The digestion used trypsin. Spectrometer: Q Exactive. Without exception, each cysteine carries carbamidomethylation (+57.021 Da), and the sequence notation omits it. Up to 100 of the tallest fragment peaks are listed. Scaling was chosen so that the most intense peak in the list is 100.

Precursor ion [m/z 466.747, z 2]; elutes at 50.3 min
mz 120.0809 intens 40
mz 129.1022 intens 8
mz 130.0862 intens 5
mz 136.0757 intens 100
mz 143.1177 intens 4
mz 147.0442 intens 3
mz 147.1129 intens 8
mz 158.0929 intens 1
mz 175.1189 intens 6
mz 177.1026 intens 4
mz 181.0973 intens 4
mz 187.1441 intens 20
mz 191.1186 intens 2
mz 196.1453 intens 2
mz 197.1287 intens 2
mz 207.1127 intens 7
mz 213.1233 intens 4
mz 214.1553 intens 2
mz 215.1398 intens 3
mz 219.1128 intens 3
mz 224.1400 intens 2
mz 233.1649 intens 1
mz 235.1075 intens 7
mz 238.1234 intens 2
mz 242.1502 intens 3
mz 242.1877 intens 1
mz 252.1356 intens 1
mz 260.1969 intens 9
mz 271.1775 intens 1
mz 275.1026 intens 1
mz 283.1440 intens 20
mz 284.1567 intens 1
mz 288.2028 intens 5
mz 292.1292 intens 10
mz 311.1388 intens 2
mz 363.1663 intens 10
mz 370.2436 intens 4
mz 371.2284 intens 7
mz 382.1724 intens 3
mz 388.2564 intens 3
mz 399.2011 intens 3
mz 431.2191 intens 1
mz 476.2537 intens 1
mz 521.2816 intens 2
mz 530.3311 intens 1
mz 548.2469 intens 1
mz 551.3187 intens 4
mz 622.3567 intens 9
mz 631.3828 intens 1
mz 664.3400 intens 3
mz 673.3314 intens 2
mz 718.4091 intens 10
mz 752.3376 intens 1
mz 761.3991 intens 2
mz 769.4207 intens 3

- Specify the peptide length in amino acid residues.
  Residues: 7.

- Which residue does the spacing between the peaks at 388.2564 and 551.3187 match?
  Observed 163.0623, residue mass 163.0633, matched to tyrosine (Y).

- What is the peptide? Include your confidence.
  YFAYQLK
Confidence in the match: 99%

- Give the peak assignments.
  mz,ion
147.1129,y1 +K
260.1969,y2 +L
388.2564,y3 +Q
551.3187,y4 +Y
622.3567,y5 +A
769.4207,y6 +F
311.1388,b2 +YF
382.1724,b3 +A
129.1022,y1-H2O
130.0862,y1-NH3
242.1877,y2-H2O
370.2436,y3-H2O
371.2284,y3-NH3
283.1440,a2
191.1186,internal FA-CO
207.1127,internal AY-CO
214.1553,internal QL-CO
219.1128,internal FA
235.1075,internal AY
242.1502,internal QL
292.1292,internal YQ
363.1663,internal AYQ
476.2537,internal AYQL
120.0809,imm(F)
136.0757,imm(Y)

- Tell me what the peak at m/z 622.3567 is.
  The m/z 622.3567 peak is y5, meaning the last 5 residues (AYQLK), charge 1+.

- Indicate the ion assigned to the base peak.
  The peak at m/z 136.0757 comes from imm(Y), that is, the immonium ion of tyrosine.

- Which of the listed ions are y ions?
  y1, y2, y3, y4, y5 and y6.

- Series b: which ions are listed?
  b2 and b3.